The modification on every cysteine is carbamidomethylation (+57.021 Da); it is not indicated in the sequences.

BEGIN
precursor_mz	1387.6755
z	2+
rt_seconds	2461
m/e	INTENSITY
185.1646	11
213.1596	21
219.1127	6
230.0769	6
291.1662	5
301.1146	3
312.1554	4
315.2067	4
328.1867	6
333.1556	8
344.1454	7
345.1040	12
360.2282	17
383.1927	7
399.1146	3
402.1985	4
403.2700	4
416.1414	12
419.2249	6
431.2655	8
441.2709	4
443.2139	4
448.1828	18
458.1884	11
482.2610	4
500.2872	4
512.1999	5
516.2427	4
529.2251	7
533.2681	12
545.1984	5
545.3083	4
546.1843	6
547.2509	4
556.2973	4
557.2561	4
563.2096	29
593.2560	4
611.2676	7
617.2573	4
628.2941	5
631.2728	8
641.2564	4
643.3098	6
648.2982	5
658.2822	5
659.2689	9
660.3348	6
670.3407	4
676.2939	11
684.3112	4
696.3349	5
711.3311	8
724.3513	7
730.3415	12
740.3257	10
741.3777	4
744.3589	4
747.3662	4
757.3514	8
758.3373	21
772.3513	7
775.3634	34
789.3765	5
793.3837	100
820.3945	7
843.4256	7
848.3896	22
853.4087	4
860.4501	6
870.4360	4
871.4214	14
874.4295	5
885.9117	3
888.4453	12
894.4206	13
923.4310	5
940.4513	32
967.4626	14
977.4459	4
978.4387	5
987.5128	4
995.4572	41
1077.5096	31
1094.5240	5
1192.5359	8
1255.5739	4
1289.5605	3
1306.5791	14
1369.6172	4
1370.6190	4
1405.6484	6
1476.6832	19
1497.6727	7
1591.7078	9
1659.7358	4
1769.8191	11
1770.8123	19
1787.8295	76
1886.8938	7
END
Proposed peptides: {"LVFANDDLVPVDAVNDHFPYNQGSK": 0.99}
Mods: none
Monoisotopic mass: 2773.3348 Da
Error: +0.6 ppm
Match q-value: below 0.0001
Protein match: YD repeat protein (Fjoh_0606, A5FMC0)
Organism: Flavobacterium johnsoniae
Observed mass: 2773.336 Da
Order not fixed by the main ion series: L1-V2, P10-V11, G23-K25
Peak labels: a2+ at 185.1646; b2+ at 213.1596; internal FA at 219.1127; internal ND at 230.0769; y3+ at 291.1662; internal AND at 301.1146; internal PVD at 312.1554; internal DLV at 328.1867; internal FAN at 333.1556; internal DDL at 344.1454; internal NDD at 345.1040; b3+ at 360.2282; internal PVDA at 383.1927; y4-NH3+ at 402.1985; a4+ at 403.2700; internal ANDD at 416.1414; y4+ at 419.2249; b4+ at 431.2655; internal DDLV at 443.2139; internal FAND at 448.1828; internal NDDL at 458.1884; internal PVDAV at 482.2610; y5-NH3+ at 516.2427; y5+ at 533.2681; b5+ at 545.3083; b6-NH3+ at 643.3098; b6+ at 660.3348; y6+ at 696.3349; a7+ at 747.3662; b7-H2O+ at 757.3514; b7-NH3+ at 758.3373; b7+ at 775.3634; y7+ at 793.3837; a8+ at 860.4501; b8-H2O+ at 870.4360; b8-NH3+ at 871.4214; y16-NH3++ at 885.9117; b8+ at 888.4453; y16++ at 894.4206; y8-NH3+ at 923.4310; y8+ at 940.4513; b9+ at 987.5128; y9+ at 1077.5096; y10+ at 1192.5359; y11-NH3+ at 1289.5605; y11+ at 1306.5791; y12+ at 1405.6484; y13+ at 1476.6832; y14+ at 1591.7078; y16-H2O+ at 1769.8191; y16-NH3+ at 1770.8123; y16+ at 1787.8295; y17+ at 1886.8938

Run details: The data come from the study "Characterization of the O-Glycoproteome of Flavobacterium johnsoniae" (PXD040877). Sample organism: Flavobacterium johnsoniae UW101. Conditions of this sample: strain: UW101; extract: SDS-PAGE gel bands, trypsin digest. Proteolytic enzyme: trypsin. Measured on Orbitrap Fusion Lumos.